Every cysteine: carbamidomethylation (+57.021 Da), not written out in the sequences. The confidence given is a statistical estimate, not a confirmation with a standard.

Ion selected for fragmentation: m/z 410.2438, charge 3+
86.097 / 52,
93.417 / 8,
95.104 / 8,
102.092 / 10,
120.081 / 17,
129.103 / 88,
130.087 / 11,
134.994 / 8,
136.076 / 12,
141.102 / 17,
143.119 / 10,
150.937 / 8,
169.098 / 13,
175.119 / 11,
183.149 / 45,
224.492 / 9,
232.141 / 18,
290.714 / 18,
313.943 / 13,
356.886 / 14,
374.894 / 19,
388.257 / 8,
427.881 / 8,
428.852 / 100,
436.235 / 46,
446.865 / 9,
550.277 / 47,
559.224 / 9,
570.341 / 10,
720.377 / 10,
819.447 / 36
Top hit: APIKVGINGFGR
Certainty: firm
Lower-ranked matches: none close
Modifications: none
Formula: C56H93N17O14
Theoretical neutral mass: 1227.7088 Da
Mass error: +0.6 ppm
Intensity explained: 39%
Cleavages seen: 7 of 11
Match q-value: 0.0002
Protein's organism: Verticillium dahliae
Observed mass: 1227.710 Da
Residues whose order the peaks leave open: A1-P2, I3-K4, G6-I7, G9-F10
Annotation:
86.10,imm. L/I
120.08,imm. F
141.10,a2
169.10,b2
175.12,y1
232.14,y2
436.24,y4
550.28,y5
720.38,y7
819.45,y8

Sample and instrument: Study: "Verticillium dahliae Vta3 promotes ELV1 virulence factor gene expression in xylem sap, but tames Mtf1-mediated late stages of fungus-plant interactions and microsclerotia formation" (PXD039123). Sample species: Verticillium dahliae JR2. The digestion used trypsin. MS/MS acquired on Q Exactive HF. Peaks come from MaxQuant's processed lists, in which most multiply charged fragments are given as 1+.